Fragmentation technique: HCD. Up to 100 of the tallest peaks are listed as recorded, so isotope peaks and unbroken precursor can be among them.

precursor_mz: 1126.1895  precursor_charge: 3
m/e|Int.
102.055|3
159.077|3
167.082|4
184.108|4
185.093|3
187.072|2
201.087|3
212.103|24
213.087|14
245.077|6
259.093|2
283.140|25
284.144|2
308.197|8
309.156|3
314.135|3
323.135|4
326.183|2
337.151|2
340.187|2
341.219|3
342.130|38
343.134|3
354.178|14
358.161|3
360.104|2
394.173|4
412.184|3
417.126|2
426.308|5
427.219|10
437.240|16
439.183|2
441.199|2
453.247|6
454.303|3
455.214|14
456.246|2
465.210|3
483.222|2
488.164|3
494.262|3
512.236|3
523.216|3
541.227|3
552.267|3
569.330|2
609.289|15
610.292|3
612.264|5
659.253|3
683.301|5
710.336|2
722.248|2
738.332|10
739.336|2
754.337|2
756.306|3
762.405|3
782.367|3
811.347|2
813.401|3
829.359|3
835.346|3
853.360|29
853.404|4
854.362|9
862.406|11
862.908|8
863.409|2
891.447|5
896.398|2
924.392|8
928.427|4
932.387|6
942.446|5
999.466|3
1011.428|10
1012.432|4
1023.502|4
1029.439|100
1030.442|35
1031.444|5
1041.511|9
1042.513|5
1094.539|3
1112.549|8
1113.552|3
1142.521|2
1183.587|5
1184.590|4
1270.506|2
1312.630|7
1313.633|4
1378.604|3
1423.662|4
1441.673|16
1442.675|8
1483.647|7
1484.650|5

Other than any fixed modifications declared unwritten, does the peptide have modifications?
No, there is none to report.

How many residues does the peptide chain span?
33 residues.

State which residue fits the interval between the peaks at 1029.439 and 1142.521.
The distance between the peaks is 113.082, which fits the residue mass of leucine or isoleucine (L/I), 113.084.

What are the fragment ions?
y7	722.248
y9 +PL	932.387
y10 +P	1029.439
y11 +I	1142.521
y14 +PDE	1483.647
b4	341.219
b5 +I	454.303
b6 +D	569.330
b8 +ED	813.401
b9 +E	942.446
b10 +V	1041.511
b11 +A	1112.549
b12 +A	1183.587
b13 +E	1312.630
b14 +E	1441.673
y2-H2O	159.077
y10-H2O	1011.428
b10-H2O	1023.502
b11-H2O	1094.539
b14-H2O	1423.662
a5	426.308
int. PNA	283.140
int. IPP	308.197
int. EIP	340.187
int. PDE	342.130
int. PNAA	354.178
int. IDE	358.161
int. DED	360.104
int. EPNA	412.184
int. GDED	417.126
int. EIPP	437.240
int. VPDE	441.199
int. PNAAV	453.247
int. PDEI	455.214
int. PPLEG	494.262
int. PLEGD	512.236
int. PDEIP	552.267
int. PPLEGD	609.289
E immonium	102.055
int. PNA 13C	284.144
int. PDE 13C	343.134
int. PPLEGD 13C	610.292
y10-H2O 13C	1012.432
y10 13C	1030.442
y10 13C2	1031.444
b10 13C	1042.513
b11 13C	1113.552
b12 13C	1184.590
b13 13C	1313.633
b14 13C	1442.675
y14 13C	1484.650

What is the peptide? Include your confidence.
LGLGIDEDEVAAEEPNAAVPDEIPPLEGDEDAS
Probability correct: 99%
Alternatives: none found

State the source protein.
Heat shock protein HSP 90-beta (HSP90AB1, P08238), residues 686 to 718.